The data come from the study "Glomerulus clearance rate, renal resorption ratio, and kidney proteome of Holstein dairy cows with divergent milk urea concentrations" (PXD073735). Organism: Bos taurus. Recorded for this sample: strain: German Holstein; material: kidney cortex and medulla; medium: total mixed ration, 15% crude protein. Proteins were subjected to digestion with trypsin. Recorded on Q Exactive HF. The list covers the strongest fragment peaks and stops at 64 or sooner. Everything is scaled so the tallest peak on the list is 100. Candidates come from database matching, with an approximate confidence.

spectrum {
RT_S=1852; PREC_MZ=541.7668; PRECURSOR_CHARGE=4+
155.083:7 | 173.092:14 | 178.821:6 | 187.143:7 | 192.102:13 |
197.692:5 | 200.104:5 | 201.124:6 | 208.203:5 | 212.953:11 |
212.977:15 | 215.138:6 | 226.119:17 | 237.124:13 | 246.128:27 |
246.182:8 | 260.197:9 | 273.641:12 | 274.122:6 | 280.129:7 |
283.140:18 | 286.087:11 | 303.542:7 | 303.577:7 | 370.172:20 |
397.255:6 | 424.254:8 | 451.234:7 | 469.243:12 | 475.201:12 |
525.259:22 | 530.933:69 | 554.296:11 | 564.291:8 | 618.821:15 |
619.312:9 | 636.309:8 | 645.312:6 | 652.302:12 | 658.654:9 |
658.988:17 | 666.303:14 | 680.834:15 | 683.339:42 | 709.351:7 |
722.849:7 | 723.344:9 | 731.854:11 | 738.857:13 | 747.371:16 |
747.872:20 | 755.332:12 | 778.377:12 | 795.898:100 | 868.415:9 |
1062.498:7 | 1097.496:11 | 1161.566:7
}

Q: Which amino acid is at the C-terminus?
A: Lysine, symbol K.

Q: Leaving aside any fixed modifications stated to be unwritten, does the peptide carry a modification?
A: The answer is yes: propionamide on C4.

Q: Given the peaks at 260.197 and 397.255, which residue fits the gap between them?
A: The observed gap, 137.058, agrees with the residue mass of histidine (H), 137.059.

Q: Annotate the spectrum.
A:
m/z 155.08: b2-18
m/z 173.09: b2
m/z 226.12: internal PQ
m/z 246.13: internal C(pam)V-28
m/z 260.20: y2
m/z 274.12: internal C(pam)V
m/z 283.14: b3-18
m/z 397.26: y3
m/z 475.20: b4
m/z 530.93: y13^3
m/z 554.30: y9^2
m/z 618.82: y10^2
m/z 683.34: y11^2
m/z 738.86: y12-17^2
m/z 747.37: y12^2
m/z 747.87: y12^2 13C
m/z 795.90: y13^2

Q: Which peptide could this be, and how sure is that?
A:
  ATQC(pam)VPQEEIRDDNPHLK, probability 99%